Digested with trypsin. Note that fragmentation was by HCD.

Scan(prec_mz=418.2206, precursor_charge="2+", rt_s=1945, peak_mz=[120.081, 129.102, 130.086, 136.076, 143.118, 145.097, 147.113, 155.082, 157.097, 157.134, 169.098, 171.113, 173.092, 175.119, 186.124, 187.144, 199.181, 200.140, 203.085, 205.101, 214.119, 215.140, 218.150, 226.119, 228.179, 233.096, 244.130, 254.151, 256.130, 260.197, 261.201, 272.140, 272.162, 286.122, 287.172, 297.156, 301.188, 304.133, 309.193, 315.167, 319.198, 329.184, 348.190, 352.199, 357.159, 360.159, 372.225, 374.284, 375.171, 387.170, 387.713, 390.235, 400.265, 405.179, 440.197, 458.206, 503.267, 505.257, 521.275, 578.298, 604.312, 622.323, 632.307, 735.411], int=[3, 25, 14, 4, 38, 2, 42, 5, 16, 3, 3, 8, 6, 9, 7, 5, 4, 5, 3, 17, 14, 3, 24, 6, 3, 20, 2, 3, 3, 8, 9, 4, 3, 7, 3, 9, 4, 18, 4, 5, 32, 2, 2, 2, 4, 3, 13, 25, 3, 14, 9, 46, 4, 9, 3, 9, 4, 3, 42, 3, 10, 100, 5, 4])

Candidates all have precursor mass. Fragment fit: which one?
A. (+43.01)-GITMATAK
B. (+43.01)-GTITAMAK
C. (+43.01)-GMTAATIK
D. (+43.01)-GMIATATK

(A)
Matched fragment ions of the b and y series: 9 for A, 5 for B, 3 for C and 3 for D.

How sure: confident, 99%
Peak identities: 622.323 [y6]; 390.235 [y4]; 147.113 [y1]; 521.275 [y5]; 319.198 [y3]; 129.102 [y1-H2O]; 218.150 [y2]; 233.096 [internal-TM]; 304.133 [internal-TMA]; 205.101 [internal-TM-CO]; 130.086 [y1-NH3]; 214.119 [b2]; 372.225 [y4-H2O]; 604.312 [y6-H2O]; 405.179 [internal-TMAT]; 297.156 [b3-H2O]; 286.122 [internal-TMA-H2O]; 186.124 [a2]; 173.092 [internal-AT]; 226.119 [internal-ATA-H2O]; 155.082 [internal-AT-H2O]; 200.140 [y2-H2O]; 187.144 [internal-IT-CO]; 315.167 [b3]; 735.411 [y7]; 301.188 [y3-H2O]; 503.267 [y5-H2O]; 215.140 [internal-IT]; 203.085 [internal-MA]; 375.171 [internal-MATA]; 287.172 [a3]; 145.097 [internal-AT-CO]; 244.130 [internal-ATA]